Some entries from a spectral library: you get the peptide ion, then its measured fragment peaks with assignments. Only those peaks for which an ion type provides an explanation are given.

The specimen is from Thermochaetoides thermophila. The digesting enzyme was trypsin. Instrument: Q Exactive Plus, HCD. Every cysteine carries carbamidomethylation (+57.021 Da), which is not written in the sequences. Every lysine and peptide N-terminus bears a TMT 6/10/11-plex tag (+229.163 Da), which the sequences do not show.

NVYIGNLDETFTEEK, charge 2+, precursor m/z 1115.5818
230.170; 602 "tag ion"
316.217; 70 "a1"
344.212; 603 "b1"
376.275; 380 "y1"
415.285; 298 "a2"
443.280; 751 "b2"
505.317; 314 "y2"
578.348; 128 "a3"
606.344; 999 "b3"
634.360; 180 "y3"
691.432; 114 "a4"
719.428; 588 "b4"
735.407; 248 "y4"
776.451; 158 "b5"
882.476; 214 "y5"
890.493; 241 "b6"
983.522; 241 "y6"
1003.578; 129 "b7"
1094.556; 96 "y7-H2O"
1106.578; 204 "parent-H2O++"
1107.074; 548 "parent-NH3++"
1112.564; 299 "y7"
1118.603; 277 "b8"
1227.590; 252 "y8"
1247.645; 100 "b9"
1340.677; 138 "y9"
1348.689; 68 "b10"
1454.719; 80 "y10"
1511.741; 451 "y11"
1624.817; 135 "y12"
1787.890; 66 "y13"
Reliability: very strong

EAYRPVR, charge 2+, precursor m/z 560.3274
157.108; 24 "y1-H2O"
175.118; 119 "y1"
230.170; 58 "tag ion"
331.217; 26 "a1"
359.212; 76 "b1"
371.239; 69 "y3"
375.210; 43 "b4++"
381.223; 38 "y6++"
430.249; 37 "b2"
551.320; 259 "parent-H2O++"
551.814; 999 "parent-NH3++"
593.313; 39 "b3"
732.387; 79 "b4-NH3"
744.414; 28 "y6-NH3"
749.414; 45 "b4"
761.441; 57 "y6"
928.505; 25 "b6-NH3"
Reliability: very strong

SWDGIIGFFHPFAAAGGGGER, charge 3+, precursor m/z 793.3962
110.071; 370 "Imm-H"
120.080; 237 "Imm-F"
171.112; 39 "internal-GI"
175.118; 67 "y1"
230.170; 97 "tag ion"
245.128; 41 "internal-PF"
532.246; 64 "y6"
554.768; 43 "y12-H2O++"
603.281; 66 "y7"
618.303; 88 "b3"
674.322; 97 "y8"
675.328; 105 "b4"
695.359; 64 "b10++"
745.356; 156 "y9"
788.413; 206 "b5"
892.424; 136 "y10"
901.498; 124 "b6"
958.519; 245 "b7"
989.478; 999 "y11"
1077.585; 40 "a8"
1105.585; 257 "b8"
1126.532; 87 "y12"
1224.658; 73 "a9"
1252.654; 234 "b9"
1273.606; 37 "y13"
Reliability: very strong